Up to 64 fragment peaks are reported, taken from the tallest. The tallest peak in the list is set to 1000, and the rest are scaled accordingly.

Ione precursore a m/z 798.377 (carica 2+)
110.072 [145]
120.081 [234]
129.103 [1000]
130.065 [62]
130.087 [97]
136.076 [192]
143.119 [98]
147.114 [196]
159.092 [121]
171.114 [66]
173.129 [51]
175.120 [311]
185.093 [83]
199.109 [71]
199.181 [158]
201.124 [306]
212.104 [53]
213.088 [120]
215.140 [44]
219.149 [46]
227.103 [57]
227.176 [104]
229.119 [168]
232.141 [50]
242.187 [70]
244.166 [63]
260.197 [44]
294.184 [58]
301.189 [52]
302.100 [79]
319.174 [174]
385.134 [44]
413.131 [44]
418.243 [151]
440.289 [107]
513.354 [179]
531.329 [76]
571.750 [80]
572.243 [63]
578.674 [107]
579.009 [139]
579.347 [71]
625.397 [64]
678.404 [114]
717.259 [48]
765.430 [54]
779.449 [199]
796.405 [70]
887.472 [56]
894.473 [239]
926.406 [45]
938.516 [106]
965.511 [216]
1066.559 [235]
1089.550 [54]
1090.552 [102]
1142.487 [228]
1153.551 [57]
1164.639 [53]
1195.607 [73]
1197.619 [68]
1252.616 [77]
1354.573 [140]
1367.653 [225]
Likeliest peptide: VEDGETADTFIVSGR
Conf.: favoured
Next best: VEDGETADTFLVSGR, outside chance
Measured neutral mass: 1594.739 Da
Fragment ions (first sequence):
175.120 y1
232.141 y2
319.174 y3
418.243 y4
531.329 y5
678.404 y6
779.449 y7
894.473 y8
965.511 y9
1066.559 y10
1195.607 y11
1252.616 y12
1367.653 y13
229.119 b2
201.124 a2
302.100 int. EDG
120.081 imm(F)

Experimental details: The proteins were cleaved with trypsin. Tandem mass spectra were obtained by HCD.